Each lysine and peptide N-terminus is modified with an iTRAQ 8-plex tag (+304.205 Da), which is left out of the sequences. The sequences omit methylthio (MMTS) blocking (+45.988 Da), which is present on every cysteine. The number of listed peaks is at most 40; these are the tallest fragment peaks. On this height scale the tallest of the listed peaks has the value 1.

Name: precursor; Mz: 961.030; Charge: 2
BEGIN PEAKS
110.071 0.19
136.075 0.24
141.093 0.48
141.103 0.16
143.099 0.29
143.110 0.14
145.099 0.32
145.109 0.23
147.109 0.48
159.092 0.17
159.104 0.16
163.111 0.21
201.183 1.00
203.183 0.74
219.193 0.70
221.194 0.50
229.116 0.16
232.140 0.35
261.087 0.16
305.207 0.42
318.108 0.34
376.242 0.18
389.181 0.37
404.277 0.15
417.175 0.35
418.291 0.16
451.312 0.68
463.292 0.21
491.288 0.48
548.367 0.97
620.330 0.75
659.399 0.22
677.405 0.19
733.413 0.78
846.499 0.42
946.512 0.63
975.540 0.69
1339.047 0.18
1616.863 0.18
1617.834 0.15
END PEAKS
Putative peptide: WELIEPGDEPK
Confidence in the match: confident, 99%
Modified residues: only the fixed ones
Monoisotopic mass: 1920.0454 Da
Explained intensity: 41%
Fragment ions: 159.092 imm W; 451.312 y1; 463.292 a1; 491.288 b1; 548.367 y2; 620.330 b2; 659.399 y3-H2O; 677.405 y3; 733.413 b3; 846.499 b4; 946.512 y6; 975.540 b5

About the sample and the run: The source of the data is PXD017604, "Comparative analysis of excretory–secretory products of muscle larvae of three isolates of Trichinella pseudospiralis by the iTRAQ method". The sample derives from Trichinella pseudospiralis. Recorded for this sample: material: excretory-secretory products of muscle larvae; time: muscle larva stage; isolates mixed: USA, Australia, Russia (2 channels each). Peptides were produced with trypsin as the protease. Instrument = Q Exactive.